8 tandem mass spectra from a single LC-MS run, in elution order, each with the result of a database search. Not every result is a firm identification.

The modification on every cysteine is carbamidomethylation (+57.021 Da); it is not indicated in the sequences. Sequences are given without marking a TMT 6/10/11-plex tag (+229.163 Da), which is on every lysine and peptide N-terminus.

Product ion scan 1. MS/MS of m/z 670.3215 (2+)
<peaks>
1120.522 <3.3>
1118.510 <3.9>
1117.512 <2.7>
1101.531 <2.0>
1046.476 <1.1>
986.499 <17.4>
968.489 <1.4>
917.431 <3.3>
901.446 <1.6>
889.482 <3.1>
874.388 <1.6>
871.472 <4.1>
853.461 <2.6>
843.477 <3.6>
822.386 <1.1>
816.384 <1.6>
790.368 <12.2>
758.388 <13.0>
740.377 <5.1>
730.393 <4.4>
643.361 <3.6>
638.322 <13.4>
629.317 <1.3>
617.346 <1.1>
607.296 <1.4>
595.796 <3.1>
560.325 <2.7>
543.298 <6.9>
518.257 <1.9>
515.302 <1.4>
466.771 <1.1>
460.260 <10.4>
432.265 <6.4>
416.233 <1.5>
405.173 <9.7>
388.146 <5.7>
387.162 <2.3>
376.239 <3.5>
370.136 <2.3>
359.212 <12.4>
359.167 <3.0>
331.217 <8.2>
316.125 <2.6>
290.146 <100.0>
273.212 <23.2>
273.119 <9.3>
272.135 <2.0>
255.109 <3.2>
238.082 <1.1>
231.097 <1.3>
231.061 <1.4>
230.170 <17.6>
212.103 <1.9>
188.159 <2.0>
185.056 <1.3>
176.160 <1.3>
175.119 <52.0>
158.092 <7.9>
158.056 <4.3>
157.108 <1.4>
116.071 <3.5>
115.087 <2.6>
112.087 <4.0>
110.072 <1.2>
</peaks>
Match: ETM(ox)QSLN(deam)DR, 99%
Measured neutral mass: 1338.628 Da
Fragment assignments: {"Imm-R-NH3": 112.087, "y1-H2O": 157.108, "y1-NH3": 158.092, "y1": 175.119, "tag ion": 230.170, "int N(deam)D": 231.061, "y2-H2O": 272.135, "y2-NH3": 273.119, "y2": 290.146, "a1": 331.217, "b1": 359.212, "y3-H2O": 387.162, "y3-NH3": 388.146, "y3": 405.173, "a2": 432.265, "b2": 460.260, "y4": 518.257, "b3-CH4SO": 543.298, "b3": 607.296, "p-CH4SO^2": 638.322, "b5-CH4SO": 758.388, "y7-CH4SO": 816.384, "b5": 822.386, "b6-CH4SO": 871.472, "y8-CH4SO": 917.431, "b7-CH4SO": 986.499, "b8-CH4SO": 1101.531}

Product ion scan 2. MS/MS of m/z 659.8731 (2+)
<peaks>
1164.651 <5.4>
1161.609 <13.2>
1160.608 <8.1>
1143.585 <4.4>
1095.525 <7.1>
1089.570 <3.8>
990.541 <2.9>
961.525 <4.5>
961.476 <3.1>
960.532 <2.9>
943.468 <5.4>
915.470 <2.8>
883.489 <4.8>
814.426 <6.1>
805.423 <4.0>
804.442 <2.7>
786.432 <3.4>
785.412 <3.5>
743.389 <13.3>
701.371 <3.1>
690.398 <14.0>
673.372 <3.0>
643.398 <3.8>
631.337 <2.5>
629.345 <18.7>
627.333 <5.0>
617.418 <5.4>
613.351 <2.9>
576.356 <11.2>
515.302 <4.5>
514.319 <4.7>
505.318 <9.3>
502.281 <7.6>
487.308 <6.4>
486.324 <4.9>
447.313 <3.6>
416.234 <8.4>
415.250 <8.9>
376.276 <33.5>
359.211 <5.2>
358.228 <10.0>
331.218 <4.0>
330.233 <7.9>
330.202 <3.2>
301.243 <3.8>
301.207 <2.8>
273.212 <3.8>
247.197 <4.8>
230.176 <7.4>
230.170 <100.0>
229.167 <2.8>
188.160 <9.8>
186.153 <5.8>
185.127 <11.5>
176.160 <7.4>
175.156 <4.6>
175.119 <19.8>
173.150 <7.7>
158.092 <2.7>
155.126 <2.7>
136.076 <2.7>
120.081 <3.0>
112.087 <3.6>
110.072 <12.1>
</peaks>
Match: QGVN(deam)NAEK, 75%; else Q(deam)GVNNAEK, 20%
Source protein: Glutaminase kidney isoform, mitochondrial (GLS, O94925)
Taxon: Homo sapiens
Measured neutral mass: 1317.732 Da
Fragment assignments, taking the likeliest candidate: {"tag ion": 230.170, "a1": 330.233, "b1": 358.228, "y1": 376.276, "b2": 415.250, "a3": 486.324, "y2-H2O": 487.308, "y2": 505.318, "b3": 514.319, "y3": 576.356, "b4": 629.345, "y4-NH3": 673.372, "y4": 690.398, "b5": 743.389, "a6": 786.432, "y5": 805.423, "b6": 814.426, "a7": 915.470, "b7": 943.468}

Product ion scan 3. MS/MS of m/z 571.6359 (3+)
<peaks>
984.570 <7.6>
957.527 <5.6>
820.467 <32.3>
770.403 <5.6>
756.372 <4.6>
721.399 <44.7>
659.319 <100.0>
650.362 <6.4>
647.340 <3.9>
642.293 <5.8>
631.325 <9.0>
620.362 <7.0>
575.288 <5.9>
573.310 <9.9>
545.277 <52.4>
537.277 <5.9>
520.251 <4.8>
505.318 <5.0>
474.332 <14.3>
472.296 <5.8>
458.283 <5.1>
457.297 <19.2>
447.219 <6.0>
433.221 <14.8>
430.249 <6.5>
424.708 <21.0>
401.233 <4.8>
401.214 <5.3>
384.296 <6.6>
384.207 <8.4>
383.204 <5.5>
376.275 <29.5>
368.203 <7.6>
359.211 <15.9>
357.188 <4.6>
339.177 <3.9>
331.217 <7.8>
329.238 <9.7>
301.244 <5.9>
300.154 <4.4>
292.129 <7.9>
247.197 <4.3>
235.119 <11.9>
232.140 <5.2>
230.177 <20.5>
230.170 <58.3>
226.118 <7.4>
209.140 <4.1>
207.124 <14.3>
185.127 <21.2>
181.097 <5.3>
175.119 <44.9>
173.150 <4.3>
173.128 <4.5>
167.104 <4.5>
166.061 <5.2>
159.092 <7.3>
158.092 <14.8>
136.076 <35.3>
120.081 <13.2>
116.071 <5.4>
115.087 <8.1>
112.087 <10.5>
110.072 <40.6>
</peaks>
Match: Q(deam)ADNPHVALYQAR, 99%
Source protein: Hypoxia up-regulated protein 1 (HYOU1, Q9Y4L1)
Taxon: Homo sapiens
Measured neutral mass: 1711.886 Da
Fragment assignments: {"Imm-H": 110.072, "Imm-R-NH3": 112.087, "Imm-Y": 136.076, "y1-NH3": 158.092, "y1": 175.119, "int AL": 185.127, "int PH-CO": 207.124, "tag ion": 230.170, "int PH": 235.119, "int YQ": 292.129, "a1": 331.217, "y3-NH3": 357.188, "b1": 359.211, "b2": 430.249, "b6^2": 447.219, "y4-NH3": 520.251, "y4": 537.277, "b3": 545.277, "a4": 631.325, "b4-NH3": 642.293, "y5": 650.362, "b4": 659.319, "y6": 721.399, "b5": 756.372, "y7": 820.467, "y8": 957.527}

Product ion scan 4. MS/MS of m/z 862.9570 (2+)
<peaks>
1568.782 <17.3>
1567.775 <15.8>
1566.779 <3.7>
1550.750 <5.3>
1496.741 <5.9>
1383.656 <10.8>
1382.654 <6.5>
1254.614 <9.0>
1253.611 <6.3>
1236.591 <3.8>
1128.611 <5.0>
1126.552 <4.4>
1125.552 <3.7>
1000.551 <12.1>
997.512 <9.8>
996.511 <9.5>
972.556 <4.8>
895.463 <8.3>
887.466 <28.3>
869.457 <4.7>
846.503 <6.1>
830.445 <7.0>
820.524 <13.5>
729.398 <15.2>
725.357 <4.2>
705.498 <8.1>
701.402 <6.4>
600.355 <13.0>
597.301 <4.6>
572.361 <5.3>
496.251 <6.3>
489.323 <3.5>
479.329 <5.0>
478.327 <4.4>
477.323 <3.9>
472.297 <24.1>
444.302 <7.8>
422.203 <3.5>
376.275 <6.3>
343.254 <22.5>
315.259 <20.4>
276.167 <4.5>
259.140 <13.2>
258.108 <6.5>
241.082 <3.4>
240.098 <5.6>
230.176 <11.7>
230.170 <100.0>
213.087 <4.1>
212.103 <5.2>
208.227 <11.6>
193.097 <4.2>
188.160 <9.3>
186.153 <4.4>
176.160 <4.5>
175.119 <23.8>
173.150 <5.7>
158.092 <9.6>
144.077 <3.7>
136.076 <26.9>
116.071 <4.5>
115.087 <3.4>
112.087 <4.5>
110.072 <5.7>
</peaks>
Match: LEQETGIQTGYTR, 99%
Source protein: Pyruvate dehydrogenase phosphatase regulatory subunit, mitochondrial (PDPR, Q8NCN5)
Taxon: Homo sapiens
Measured neutral mass: 1723.899 Da
Fragment assignments: {"Imm-R-NH3": 112.087, "Imm-Y": 136.076, "y1-NH3": 158.092, "y1": 175.119, "tag ion": 230.170, "int EQ-H2O": 240.098, "int EQ": 258.108, "y2-NH3": 259.140, "y2": 276.167, "a1": 315.259, "b1": 343.254, "y3-NH3": 422.203, "a2": 444.302, "b2": 472.297, "y4": 496.251, "a3": 572.361, "y5": 597.301, "b3": 600.355, "a4": 701.402, "y6": 725.357, "b4": 729.398, "b5": 830.445, "b6-H2O": 869.457, "b6": 887.466, "y8": 895.463, "a7": 972.556, "y9": 996.511, "y9 isotope": 997.512, "b7": 1000.551, "y10": 1125.552, "y10 isotope": 1126.552, "b8": 1128.611, "y11-NH3": 1236.591, "y11": 1253.611, "y11 isotope": 1254.614, "y12": 1382.654, "y12 isotope": 1383.656}

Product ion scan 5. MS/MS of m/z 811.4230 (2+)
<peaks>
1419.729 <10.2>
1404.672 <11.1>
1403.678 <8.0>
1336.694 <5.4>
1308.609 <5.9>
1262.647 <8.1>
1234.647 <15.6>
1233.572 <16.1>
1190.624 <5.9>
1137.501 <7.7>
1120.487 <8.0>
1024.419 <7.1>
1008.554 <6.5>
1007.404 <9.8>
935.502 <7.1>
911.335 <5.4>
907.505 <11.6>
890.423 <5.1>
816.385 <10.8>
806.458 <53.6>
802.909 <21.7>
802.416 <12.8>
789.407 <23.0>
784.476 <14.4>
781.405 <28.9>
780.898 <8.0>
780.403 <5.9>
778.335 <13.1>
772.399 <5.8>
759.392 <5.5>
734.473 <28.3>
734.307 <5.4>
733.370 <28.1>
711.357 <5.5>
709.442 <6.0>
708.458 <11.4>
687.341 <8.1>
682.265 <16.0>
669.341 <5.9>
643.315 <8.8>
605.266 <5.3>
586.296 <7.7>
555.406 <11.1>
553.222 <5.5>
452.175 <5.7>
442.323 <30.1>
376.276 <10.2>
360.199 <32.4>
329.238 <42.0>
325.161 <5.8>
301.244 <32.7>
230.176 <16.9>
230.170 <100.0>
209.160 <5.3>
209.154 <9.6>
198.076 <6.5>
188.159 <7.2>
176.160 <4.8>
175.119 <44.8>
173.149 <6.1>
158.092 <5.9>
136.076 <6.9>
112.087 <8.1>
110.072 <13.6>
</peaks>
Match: VLIGGDETPEGQR, carrying a sodium ion in place of a proton (+21.982 Da) at an undetermined site, 90%
Source protein: UDP-glucose 6-dehydrogenase (UGDH, O60701)
Taxon: Homo sapiens
Measured neutral mass: 1620.831 Da
Fragment assignments: {"Imm-R-NH3": 112.087, "y1-NH3": 158.092, "y1": 175.119, "tag ion": 230.170, "a1": 301.244, "b1": 329.238, "y3": 360.199, "b2": 442.323, "b3": 555.406, "y5": 586.296, "y6": 687.341, "p-H2O^2": 802.416, "p-NH3^2": 802.909, "b6": 806.458, "y7": 816.385, "a7": 907.505, "b7": 935.502, "a10": 1234.647, "b10": 1262.647}

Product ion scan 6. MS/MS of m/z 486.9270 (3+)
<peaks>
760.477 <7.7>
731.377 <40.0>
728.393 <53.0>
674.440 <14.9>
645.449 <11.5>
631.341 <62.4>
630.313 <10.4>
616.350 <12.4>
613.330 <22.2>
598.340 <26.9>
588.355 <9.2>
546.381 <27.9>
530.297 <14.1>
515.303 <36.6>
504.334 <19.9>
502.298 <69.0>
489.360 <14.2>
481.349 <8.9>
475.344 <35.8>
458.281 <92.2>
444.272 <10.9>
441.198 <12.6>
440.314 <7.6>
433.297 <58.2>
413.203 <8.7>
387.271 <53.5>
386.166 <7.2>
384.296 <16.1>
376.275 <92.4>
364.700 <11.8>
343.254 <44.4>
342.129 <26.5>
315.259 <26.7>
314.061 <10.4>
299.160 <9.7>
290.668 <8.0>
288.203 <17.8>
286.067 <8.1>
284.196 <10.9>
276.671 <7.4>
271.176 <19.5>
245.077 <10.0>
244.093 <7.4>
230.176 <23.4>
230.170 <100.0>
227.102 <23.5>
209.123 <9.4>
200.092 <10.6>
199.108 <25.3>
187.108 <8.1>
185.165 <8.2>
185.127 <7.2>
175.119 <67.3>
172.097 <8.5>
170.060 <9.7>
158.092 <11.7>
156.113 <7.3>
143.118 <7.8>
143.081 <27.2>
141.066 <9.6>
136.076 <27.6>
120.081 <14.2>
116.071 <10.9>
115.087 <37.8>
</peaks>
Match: LN(deam)GTDPEDVIR, 99%
Measured neutral mass: 1457.759 Da
Fragment assignments: {"y1-NH3": 158.092, "y1": 175.119, "int PE-CO": 199.108, "int PE": 227.102, "tag ion": 230.170, "int ED": 245.077, "y2-NH3": 271.176, "y2": 288.203, "a1": 315.259, "int DPE": 342.129, "b1": 343.254, "y6^2": 364.700, "y3": 387.271, "int PEDV": 441.198, "b2": 458.281, "y4": 502.298, "b3": 515.303, "a4": 588.355, "b4-H2O": 598.340, "y5-H2O": 613.330, "b4": 616.350, "y5": 631.341, "y6": 728.393, "b5": 731.377}

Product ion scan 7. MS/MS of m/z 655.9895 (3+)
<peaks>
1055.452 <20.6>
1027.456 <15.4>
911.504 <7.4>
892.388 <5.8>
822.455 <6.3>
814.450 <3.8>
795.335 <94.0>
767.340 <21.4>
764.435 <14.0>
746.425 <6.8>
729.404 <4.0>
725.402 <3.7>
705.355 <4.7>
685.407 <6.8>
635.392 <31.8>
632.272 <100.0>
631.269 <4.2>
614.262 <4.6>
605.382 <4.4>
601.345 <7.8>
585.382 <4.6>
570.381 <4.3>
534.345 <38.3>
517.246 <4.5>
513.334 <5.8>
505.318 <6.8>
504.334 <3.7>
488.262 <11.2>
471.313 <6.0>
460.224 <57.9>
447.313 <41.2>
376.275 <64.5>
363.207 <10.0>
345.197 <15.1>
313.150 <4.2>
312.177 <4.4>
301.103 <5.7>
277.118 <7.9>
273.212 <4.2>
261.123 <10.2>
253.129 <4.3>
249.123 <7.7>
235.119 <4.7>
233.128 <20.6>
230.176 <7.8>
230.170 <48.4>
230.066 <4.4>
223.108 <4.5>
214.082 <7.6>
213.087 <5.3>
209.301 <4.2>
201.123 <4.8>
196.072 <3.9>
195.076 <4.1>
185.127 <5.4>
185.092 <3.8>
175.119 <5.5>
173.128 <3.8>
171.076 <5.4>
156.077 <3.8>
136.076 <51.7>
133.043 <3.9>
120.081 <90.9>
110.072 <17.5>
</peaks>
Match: DN(deam)GDYPYFETSAK, 99%
Source protein: Ras-related protein Rab-9A (RAB9A, P51151)
Taxon: Homo sapiens
Measured neutral mass: 1964.947 Da
Fragment assignments: {"Imm-F": 120.081, "Imm-Y": 136.076, "tag ion": 230.170, "int YP-CO": 233.128, "int FE-CO": 249.123, "int YP": 261.123, "int FE": 277.118, "b1": 345.197, "y1": 376.275, "y2": 447.313, "b2": 460.224, "b3": 517.246, "y3": 534.345, "b4-H2O": 614.262, "b4": 632.272, "y4": 635.392, "y5-H2O": 746.425, "y5": 764.435, "a5": 767.340, "b5": 795.335, "b6": 892.388, "y6": 911.504, "a7": 1027.456, "b7": 1055.452}

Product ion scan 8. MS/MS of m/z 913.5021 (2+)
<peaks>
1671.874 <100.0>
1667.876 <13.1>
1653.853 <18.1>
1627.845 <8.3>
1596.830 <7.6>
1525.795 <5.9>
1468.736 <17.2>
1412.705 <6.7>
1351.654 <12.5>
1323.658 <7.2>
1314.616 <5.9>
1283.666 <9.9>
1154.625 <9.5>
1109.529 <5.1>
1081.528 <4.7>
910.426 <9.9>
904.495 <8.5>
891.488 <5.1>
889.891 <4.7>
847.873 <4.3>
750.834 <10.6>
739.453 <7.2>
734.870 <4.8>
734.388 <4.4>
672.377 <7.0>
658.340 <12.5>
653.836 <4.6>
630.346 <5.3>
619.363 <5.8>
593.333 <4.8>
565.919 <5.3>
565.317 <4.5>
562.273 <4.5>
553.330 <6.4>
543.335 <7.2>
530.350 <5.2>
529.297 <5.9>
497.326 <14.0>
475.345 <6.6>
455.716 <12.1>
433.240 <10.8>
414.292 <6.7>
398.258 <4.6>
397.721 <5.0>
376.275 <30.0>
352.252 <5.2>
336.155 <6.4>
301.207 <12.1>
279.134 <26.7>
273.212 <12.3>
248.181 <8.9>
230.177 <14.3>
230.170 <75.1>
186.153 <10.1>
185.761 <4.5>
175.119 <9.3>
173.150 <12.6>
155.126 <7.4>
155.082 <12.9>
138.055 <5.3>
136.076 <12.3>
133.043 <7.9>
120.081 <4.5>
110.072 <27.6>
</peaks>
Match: ALEEANTELEVK with a sodium ion in place of a proton (+21.982 Da) (unlocalised), 90%
Source protein: Keratin, type I cytoskeletal 17 (KRT17, Q04695)
Taxon: Homo sapiens
Measured neutral mass: 1824.990 Da
Fragment assignments: {"tag ion": 230.170, "a1": 273.212, "b1": 301.207, "y1": 376.275, "b2": 414.292, "y2": 475.345, "b3": 543.335, "b4": 672.377, "p-H2O^2": 904.495, "a8": 1081.528, "b8": 1109.529, "y8": 1154.625, "y9": 1283.666, "a10": 1323.658, "b10": 1351.654, "y10": 1412.705, "y11": 1525.795}

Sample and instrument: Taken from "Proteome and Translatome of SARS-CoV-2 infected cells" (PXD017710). Organism: Homo sapiens. The sample: run type: fraction series; material: cells; fraction: 2. The digestion used trypsin. MS instrument: Q Exactive HF | fragmentation: HCD.